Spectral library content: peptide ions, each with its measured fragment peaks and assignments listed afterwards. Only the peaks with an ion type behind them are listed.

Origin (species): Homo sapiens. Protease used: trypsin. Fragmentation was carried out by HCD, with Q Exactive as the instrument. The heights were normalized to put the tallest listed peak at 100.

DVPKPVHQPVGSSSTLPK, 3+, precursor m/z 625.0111
129.10 73 y1-H2O
130.09 11 y1-NH3
147.11 25 y1
169.13 14 internal VP-CO
187.11 100 a2
197.13 9 internal VP
215.10 18 b2
226.16 46 y2-H2O
244.17 71 y2
387.22 12 b7^2
451.25 19 b8^2
462.25 16 internal PVHQ
486.77 24 y10^2
541.80 14 y11-H2O^2
553.65 13 y16^3
553.98 16 y16^3 isotope
559.34 19 internal PKPVH
619.33 15 y12^2
687.39 22 internal PKPVHQ
708.38 9 y14-H2O^2
708.88 12 y14-NH3^2
717.39 47 y14^2
773.43 24 b7
776.42 32 y8
781.44 11 y15^2
829.97 36 y16^2
875.48 11 y9
901.49 11 b8
972.54 69 y10
P(correct): 0.99

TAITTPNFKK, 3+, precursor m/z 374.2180
120.08 60 imm. F
129.10 45 y1-H2O
130.09 22 y1-NH3
145.10 100 a2
147.11 24 y1
173.09 42 b2
317.19 16 y5^2
633.37 99 y5
734.42 28 y6
835.47 41 y7
P(correct): 0.99

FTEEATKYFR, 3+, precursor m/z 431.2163
120.08 100 imm. F
136.08 12 imm. Y
158.09 3 y1-NH3
175.12 16 y1
203.10 13 internal TE-CO
213.09 4 internal TE-H2O
221.13 10 a2
231.10 16 internal TE
241.08 4 internal EE-H2O
259.09 4 internal EE
322.19 6 y2
357.70 3 y5^2
360.14 4 internal TEE
393.22 5 y6^2
448.74 7 y7-H2O^2
457.74 6 y7^2
485.25 18 y3
513.26 12 y8-H2O^2
522.26 7 y8^2
572.79 18 y9^2
613.35 10 y4
714.39 14 y5
785.43 14 y6
914.47 13 y7
P(correct): 0.99

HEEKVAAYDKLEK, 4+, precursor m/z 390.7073
129.10 100 y1-H2O
130.09 36 y1-NH3
136.08 63 imm. Y
143.08 17 internal AA
147.11 38 y1
171.11 18 internal VA
239.11 17 a2
244.13 9 internal DK
249.10 11 b2-H2O
250.66 10 y4-NH3^2
253.62 9 b4-H2O^2
258.14 26 y2-H2O
267.11 53 b2
276.16 16 y2
303.16 40 b5-H2O^2
312.16 29 b5^2
378.14 29 b3-H2O
383.20 11 b7^2
396.15 29 b3
398.22 29 y6^2
433.73 30 y7^2
469.25 41 y8^2
486.26 10 internal EEKV
517.33 21 y4
522.24 11 b9^2
524.25 31 b4
632.36 29 y5
795.43 35 y6
866.46 15 y7
P(correct): 0.99

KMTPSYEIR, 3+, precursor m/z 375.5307
136.08 28 imm. Y
157.11 1 y1-H2O
158.09 11 y1-NH3
175.12 100 y1
260.14 2 b2
271.18 2 y2-NH3
288.20 18 y2
293.11 2 internal YE
344.16 2 b3-NH3
361.19 8 b3
399.24 5 y3-H2O
417.25 19 y3
458.24 1 b4
527.27 5 b5-H2O
545.28 4 b5
580.31 11 y4
649.33 2 y5-H2O
667.34 3 y5
P(correct): 0.99